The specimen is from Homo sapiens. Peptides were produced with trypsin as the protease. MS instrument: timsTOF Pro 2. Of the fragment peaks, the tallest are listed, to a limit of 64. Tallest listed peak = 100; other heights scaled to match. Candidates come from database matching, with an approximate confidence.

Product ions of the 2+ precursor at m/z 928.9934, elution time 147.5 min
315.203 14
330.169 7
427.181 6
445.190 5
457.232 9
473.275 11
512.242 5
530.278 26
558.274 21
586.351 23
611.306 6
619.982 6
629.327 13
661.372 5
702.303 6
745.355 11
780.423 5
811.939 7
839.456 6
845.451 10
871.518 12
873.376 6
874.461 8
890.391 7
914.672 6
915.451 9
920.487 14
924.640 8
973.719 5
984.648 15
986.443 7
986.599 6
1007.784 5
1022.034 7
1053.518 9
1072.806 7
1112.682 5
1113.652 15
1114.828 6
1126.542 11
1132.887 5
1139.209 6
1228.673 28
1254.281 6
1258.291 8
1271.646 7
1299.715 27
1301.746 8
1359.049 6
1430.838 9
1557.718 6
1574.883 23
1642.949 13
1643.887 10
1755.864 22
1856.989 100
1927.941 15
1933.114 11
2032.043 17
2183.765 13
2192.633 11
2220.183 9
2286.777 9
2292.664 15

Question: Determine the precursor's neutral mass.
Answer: 1855.972 Da, i.e. (m/z − 1.00728) × 2.

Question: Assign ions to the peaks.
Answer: 315.20 = y3; 330.17 = b3; 427.18 = b4-H2O; 445.19 = b4; 473.28 = y5; 530.28 = a5; 558.27 = b5; 586.35 = y6; 611.31 = b6-H2O; 871.52 = y9; 873.38 = b8; 920.49 = precursor-NH3²⁺; 1113.65 = y11; 1228.67 = y12; 1271.65 = b12; 1299.72 = y13; 1856.99 = precursor

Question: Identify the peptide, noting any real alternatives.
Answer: TLDN(+0.98)LADELTAILSAPAK
Estimated probability: 98%

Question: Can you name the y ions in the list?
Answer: y3, y5, y6, y9, y11, y12 and y13.